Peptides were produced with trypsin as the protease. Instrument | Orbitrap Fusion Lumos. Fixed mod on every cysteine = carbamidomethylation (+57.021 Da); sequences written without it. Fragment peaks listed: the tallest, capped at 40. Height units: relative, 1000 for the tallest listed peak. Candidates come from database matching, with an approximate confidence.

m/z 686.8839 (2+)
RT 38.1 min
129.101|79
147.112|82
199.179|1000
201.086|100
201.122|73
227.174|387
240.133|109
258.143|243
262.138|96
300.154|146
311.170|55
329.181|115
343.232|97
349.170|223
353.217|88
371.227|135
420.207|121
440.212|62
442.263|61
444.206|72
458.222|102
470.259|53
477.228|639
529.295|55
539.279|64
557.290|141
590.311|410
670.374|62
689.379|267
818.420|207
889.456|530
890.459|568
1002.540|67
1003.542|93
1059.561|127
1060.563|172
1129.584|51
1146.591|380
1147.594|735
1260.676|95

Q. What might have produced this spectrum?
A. {"ILSGIAEVIGASDK": 0.99}

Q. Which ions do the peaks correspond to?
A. y1-H2O = 129.101, y1 = 147.112, a2 = 199.179, int AE = 201.086, int LS = 201.122, b2 = 227.174, int LSG-H2O = 240.133, int LSG = 258.143, y2 = 262.138, int AEV = 300.154, int SGIA = 329.181, a4 = 343.232, y3 = 349.170, b4-H2O = 353.217, b4 = 371.227, y4 = 420.207, y5 = 477.228, y6 = 590.311, y7 = 689.379, y8 = 818.420, y9 = 889.456, y9 isotope = 890.459, y10 = 1002.540, y11 = 1059.561, y12 = 1146.591

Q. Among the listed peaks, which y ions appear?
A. y1, y2, y3, y4, y5, y6, y7, y8, y9, y10, y11 and y12.

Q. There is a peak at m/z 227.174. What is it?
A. The identity of the m/z 227.174 peak is b2: the first 2 residues (IL), charge 1+.

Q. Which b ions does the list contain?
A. b2 and b4.

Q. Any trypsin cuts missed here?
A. Missed sites: 0.